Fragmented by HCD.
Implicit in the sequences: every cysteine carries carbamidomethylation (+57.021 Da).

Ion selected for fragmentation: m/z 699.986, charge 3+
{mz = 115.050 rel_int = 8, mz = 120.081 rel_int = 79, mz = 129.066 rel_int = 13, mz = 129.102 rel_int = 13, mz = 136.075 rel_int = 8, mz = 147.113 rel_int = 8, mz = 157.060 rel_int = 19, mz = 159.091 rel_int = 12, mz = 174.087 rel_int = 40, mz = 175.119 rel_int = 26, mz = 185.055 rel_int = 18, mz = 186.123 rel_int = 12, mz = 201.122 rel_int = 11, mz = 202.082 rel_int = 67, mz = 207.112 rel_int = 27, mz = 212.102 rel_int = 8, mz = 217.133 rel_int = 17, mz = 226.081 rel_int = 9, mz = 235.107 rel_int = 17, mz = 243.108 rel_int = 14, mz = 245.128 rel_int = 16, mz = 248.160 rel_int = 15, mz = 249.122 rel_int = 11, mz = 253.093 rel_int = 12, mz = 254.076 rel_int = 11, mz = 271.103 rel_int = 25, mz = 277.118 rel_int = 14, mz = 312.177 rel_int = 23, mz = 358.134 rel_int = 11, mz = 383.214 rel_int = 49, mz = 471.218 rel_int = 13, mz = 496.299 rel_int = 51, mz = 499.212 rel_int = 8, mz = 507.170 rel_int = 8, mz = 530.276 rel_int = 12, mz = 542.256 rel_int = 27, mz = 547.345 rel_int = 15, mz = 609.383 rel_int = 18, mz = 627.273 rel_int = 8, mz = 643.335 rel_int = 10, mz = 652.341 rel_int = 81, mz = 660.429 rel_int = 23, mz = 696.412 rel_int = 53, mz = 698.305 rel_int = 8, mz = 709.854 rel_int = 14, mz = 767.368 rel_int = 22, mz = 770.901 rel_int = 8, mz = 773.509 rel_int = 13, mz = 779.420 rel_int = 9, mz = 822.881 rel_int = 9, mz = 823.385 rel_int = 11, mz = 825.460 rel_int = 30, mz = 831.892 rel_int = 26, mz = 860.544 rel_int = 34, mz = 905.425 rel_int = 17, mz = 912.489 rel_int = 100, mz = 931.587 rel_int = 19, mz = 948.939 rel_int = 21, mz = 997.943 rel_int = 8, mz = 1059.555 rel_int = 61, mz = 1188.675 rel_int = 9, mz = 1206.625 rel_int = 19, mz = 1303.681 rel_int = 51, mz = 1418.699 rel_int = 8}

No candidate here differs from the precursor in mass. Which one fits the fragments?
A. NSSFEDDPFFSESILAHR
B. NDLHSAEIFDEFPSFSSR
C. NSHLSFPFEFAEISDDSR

Choice A (NSSFEDDPFFSESILAHR). Matched fragment ions of the b and y series: 20 for A, 1 for B and 3 for C.

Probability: 99%
What each peak is: 120.081 (immonium F), 174.087 (a2), 175.119 (y1), 185.055 (b2-NH3), 201.122 (int SI), 202.082 (b2), 207.112 (int SF-CO), 217.133 (int PF-CO), 235.107 (int SF), 245.128 (int PF), 249.122 (int FE-CO), 271.103 (b3-H2O), 277.118 (int FE), 312.177 (y2), 383.214 (y3), 496.299 (y4), 507.170 (int FEDD), 530.276 (y9^2), 609.383 (y5), 643.335 (y11-H2O^2), 652.341 (y11^2), 696.412 (y6), 709.854 (y12^2), 767.368 (y13^2), 822.881 (y14-H2O^2), 823.385 (y14-NH3^2), 825.460 (y7), 831.892 (y14^2), 905.425 (y15^2), 912.489 (y8), 948.939 (y16^2), 1059.555 (y9), 1206.625 (y10), 1303.681 (y11), 1418.699 (y12)